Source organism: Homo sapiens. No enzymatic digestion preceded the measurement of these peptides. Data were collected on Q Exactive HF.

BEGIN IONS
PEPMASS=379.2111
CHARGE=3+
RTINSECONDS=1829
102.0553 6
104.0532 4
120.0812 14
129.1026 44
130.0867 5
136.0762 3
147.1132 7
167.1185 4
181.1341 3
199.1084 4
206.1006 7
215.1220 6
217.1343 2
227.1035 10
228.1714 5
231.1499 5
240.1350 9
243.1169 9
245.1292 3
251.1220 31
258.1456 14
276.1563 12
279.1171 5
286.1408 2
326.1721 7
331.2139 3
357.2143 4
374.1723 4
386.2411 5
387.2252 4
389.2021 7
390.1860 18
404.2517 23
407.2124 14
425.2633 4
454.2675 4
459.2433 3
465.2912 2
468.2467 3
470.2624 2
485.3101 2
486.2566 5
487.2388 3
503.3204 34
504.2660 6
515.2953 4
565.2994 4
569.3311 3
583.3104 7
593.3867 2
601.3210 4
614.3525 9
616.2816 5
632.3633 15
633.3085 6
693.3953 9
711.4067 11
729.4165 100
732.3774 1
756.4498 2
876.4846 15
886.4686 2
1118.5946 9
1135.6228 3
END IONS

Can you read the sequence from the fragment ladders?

Precursor (3+) at m/z 379.2111: neutral mass 1134.611 Da.

y ions read from the C-terminal end; the starting point is water plus a proton (19.018):
y1 147.1132: +128.0954 = K
y2 276.1563: +129.0431 = E
y3 404.2517: +128.0954 = K
y4 503.3204: +99.0687 = V
y5 632.3633: +129.0429 = E
y6 729.4165: +97.0532 = P
y7 876.4846: +147.0681 = F
Spacing between the final y ion and MH+: 259.13 = a gap that fits K + M (order open)

The b-ion series, read from the N-terminus, with a start of 1.007 (one proton):
b? 407.2124: +406.2051 = an unresolved gap
b? 504.2660: +97.0536 = P
b? 633.3085: +129.0425 = E
b? 732.3774: +99.0689 = V
Interval from the last b ion to the full peptide (MH+ less H2O): 385.23 = an unresolved gap

The steps fix [259.13 Da]FPEVKEK, where a mass stands for residues that they leave open.

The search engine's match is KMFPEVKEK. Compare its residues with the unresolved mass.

Gap 259.13 -> KM (259.135)
Calculated mass 1134.611 Da; observed 1134.611 Da.

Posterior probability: 0.99
Fragment matches:
147.1132	y1
276.1563	y2
404.2517	y3
503.3204	y4
632.3633	y5
729.4165	y6
876.4846	y7
407.2124	b3
504.2660	b4
633.3085	b5
732.3774	b6
129.1026	y1-H2O
130.0867	y1-NH3
258.1456	y2-H2O
386.2411	y3-H2O
387.2252	y3-NH3
485.3101	y4-H2O
614.3525	y5-H2O
711.4067	y6-H2O
243.1169	b2-NH3
389.2021	b3-H2O
390.1860	b3-NH3
486.2566	b4-H2O
487.2388	b4-NH3
616.2816	b5-NH3
1135.6228	prec
199.1084	internal PE-CO
217.1343	internal FP-CO
227.1035	internal PE
228.1714	internal VK
245.1292	internal FP
251.1220	internal MF-CO
279.1171	internal MF
326.1721	internal PEV
357.2143	internal EVK
374.1723	internal FPE
454.2675	internal PEVK
583.3104	internal PEVKE
102.0553	E immonium
104.0532	M immonium
120.0812	F immonium